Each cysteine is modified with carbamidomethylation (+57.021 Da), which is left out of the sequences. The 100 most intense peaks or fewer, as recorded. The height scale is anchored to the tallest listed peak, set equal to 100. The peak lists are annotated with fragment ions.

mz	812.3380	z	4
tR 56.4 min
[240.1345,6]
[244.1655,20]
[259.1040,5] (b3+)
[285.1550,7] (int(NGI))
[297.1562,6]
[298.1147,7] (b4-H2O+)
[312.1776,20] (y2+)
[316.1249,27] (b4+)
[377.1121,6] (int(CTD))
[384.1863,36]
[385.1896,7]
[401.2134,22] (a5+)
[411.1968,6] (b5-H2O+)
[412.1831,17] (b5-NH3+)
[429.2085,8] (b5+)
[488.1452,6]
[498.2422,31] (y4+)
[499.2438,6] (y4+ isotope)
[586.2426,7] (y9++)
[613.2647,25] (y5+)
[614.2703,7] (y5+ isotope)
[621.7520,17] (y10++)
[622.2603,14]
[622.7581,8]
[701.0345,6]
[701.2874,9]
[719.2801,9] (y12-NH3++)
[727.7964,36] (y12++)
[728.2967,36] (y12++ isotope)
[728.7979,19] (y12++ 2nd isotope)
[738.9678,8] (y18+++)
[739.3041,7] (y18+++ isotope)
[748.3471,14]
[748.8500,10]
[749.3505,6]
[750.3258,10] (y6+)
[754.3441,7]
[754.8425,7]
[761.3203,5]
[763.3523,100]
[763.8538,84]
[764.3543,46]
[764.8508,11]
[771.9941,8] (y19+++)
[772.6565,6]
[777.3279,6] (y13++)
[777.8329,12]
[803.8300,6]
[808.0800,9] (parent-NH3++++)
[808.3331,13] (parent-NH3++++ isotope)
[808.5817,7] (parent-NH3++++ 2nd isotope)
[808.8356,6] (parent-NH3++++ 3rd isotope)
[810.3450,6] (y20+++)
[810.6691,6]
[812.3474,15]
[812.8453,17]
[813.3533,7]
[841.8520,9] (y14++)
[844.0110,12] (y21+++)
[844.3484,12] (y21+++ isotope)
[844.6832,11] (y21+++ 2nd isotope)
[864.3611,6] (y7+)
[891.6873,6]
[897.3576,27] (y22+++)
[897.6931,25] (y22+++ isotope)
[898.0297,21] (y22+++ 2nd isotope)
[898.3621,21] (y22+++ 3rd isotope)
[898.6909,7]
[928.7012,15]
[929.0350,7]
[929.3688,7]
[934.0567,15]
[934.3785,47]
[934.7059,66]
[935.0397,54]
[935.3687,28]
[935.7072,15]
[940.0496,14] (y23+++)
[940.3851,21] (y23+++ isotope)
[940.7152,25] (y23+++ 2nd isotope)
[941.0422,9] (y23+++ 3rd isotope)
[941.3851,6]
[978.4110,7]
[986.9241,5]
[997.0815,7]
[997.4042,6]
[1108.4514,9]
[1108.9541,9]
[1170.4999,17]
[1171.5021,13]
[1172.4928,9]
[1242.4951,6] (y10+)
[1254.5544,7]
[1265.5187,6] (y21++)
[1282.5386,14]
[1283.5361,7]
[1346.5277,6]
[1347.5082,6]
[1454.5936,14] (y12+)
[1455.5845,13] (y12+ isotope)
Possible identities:
- SGNGIQCTDVDECKEVPDACFNHN[Deamidated]GEHR (secure, 99%)
Mods: deamidation on N24 | Elemental formula: C129H196N42O51S3 | Calculated mass: 3245.3197 Da | Explained intensity: 43% | Backbone bonds with an ion: 18 of 27 | Observed mass: 3245.323 Da | Residues the ladder does not order: S1-N3, D11-K14, P17-D18, C20-F21, G25-E26, H27-R28

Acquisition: The sample originates from Homo sapiens. Sample conditions: material: peripheral blood mononuclear cell nuclear extract; treatment: none (nuclear proteome); extract: nuclear extract, FASP digest; method: label-free, SAX fractionation; fraction: SAX pH 4. Ions fragmented via HCD.